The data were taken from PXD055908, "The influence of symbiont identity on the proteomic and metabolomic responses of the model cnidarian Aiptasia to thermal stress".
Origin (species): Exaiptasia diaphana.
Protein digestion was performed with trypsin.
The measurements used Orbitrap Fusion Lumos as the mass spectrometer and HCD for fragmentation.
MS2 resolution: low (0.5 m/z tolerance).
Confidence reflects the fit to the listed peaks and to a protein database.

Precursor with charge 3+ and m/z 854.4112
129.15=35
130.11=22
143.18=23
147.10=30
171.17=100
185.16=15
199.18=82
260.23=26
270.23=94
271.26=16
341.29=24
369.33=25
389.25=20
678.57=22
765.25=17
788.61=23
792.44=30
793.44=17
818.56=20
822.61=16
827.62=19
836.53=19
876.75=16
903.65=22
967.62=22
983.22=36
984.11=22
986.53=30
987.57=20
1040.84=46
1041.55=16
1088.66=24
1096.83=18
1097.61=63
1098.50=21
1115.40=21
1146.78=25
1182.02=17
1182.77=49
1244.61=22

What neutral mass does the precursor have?
In daltons, 2560.212, from (m/z − 1.00728) × 3.

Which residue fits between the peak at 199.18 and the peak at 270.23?
The interval measures 71.05 and matches alanine (A), residue mass 71.04.

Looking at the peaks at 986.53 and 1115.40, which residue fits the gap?
The difference is 128.87, which corresponds to glutamate (E), residue mass 129.04.

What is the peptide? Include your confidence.
#1 VVAVIDC[+57.0215]GEKFVEEGHSNSDEIK 0.99

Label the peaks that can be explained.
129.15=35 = y1-H2O
130.11=22 = unassigned
143.18=23 = unassigned
147.10=30 = y1
171.17=100 = a2
185.16=15 = b4 2+
199.18=82 = b2
260.23=26 = y2
270.23=94 = b3
271.26=16 = unassigned
341.29=24 = a4
369.33=25 = b4
389.25=20 = y3
678.57=22 = unassigned
765.25=17 = unassigned
788.61=23 = b14 2+ or y21 3+
792.44=30 = y7
793.44=17 = y7 isotope
818.56=20 = unassigned
822.61=16 = unassigned
827.62=19 = unassigned
836.53=19 = unassigned
876.75=16 = unassigned
903.65=22 = unassigned
967.62=22 = unassigned
983.22=36 = y17 2+
984.11=22 = unassigned
986.53=30 = y9
987.57=20 = y9 isotope
1040.84=46 = y18 2+
1041.55=16 = unassigned
1088.66=24 = unassigned
1096.83=18 = unassigned
1097.61=63 = unassigned
1098.50=21 = unassigned
1115.40=21 = y10
1146.78=25 = y20 2+
1182.02=17 = y21 2+
1182.77=49 = unassigned
1244.61=22 = y11